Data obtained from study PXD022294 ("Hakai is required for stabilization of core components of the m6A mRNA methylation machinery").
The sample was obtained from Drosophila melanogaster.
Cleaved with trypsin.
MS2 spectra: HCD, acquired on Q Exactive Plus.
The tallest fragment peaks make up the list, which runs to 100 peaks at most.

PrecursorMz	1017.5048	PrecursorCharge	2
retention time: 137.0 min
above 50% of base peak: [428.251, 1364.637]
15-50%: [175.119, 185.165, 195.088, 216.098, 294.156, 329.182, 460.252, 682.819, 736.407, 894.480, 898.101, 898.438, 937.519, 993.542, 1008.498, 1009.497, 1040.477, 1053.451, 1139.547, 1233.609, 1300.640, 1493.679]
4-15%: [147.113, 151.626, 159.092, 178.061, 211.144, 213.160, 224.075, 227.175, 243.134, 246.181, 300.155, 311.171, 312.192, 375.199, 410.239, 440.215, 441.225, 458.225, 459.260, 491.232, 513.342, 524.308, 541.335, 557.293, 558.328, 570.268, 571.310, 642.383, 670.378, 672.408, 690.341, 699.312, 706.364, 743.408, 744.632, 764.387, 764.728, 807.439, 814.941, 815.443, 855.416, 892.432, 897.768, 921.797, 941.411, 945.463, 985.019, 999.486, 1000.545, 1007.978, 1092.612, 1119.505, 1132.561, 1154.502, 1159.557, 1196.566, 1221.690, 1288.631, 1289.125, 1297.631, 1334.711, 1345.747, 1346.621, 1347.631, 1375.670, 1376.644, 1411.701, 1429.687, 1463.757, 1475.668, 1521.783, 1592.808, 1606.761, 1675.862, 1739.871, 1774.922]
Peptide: LVSQLEPLTTM[Oxidation]DTVDAER
Reliability: high
Modified residues: oxidation on M11
Calculated mass: 2032.9987 Da
Mass error: -1.8 ppm
Observed mass: 2032.995 Da
Explained peaks: 175.12 -> y1 | 375.20 -> y3 | 690.34 -> y6 | 1053.45 -> y9 | 1154.50 -> y10 | 1364.64 -> y12 | 682.82 -> y12²⁺ | 1493.68 -> y13 | 1606.76 -> y14 | 213.16 -> b2 | 428.25 -> b4 | 541.34 -> b5 | 670.38 -> b6 | 1300.64 -> y12-CH4SO | 1346.62 -> y12-H2O | 1429.69 -> y13-CH4SO | 1475.67 -> y13-H2O | 410.24 -> b4-H2O | 524.31 -> b5-NH3 | 185.17 -> a2 | 513.34 -> a5 | 642.38 -> a6 | 1008.50 -> prec-H2O²⁺ | 311.17 -> int(SQL-H2O) | 312.19 -> int(PLT) | 329.18 -> int(SQL) | 458.23 -> int(SQLE) | 1347.63 -> y12-H2O iso1
Apparently also in the isolation window: GHVFEENQVVGTPM[Oxidation]FVVK [z=2] - 147.11 -> y1 | 195.09 -> b2 | 246.18 -> y2 | 294.16 -> b3 | 441.23 -> b4 | 570.27 -> b5 | 699.31 -> b6 | 736.41 -> y6 | 894.48 -> y8 | 941.41 -> b8 | 993.54 -> y9 | 1040.48 -> b9 | 1092.61 -> y10 | 1139.55 -> b10 | 1196.57 -> b11 | 1334.71 -> y12 | 1463.76 -> y13 | 1592.81 -> y14 | 1739.87 -> y15